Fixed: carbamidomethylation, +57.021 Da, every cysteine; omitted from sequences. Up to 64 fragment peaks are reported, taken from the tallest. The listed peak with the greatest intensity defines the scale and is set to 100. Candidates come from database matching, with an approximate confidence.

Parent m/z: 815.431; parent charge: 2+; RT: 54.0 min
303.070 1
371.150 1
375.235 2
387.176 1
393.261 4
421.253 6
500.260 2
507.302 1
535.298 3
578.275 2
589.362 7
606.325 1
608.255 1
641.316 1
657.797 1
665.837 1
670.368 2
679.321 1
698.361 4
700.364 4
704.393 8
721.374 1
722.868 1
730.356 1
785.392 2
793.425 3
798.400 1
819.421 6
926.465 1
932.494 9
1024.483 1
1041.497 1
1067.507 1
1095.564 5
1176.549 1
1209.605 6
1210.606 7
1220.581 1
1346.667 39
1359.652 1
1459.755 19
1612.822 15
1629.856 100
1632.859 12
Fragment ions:
375.235	y3
393.261	a4
421.253	b4
507.302	a5
535.298	b5
589.362	y5
670.368	a6
698.361	b6
704.393	y6
721.374	y12-18(2+)
793.425	b7-18
819.421	y7
926.465	b8
932.494	y8
1024.483	b9-17
1041.497	b9
1095.564	y9
1209.605	y10
1210.606	y10 13C
1346.667	y11
1459.755	y12
1629.856	precursor
Sequence: AVLHNYIDDTITVR
Posterior probability: 0.99
Other contenders: nothing close
Modified residues: none; Calculated monoisotopic mass: 1628.8522 Da; Explained intensity: 81%; Cleavages seen: 9 of 13; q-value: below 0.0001

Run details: Proteolytic enzyme: trypsin. Instrument of acquisition: timsTOF Pro.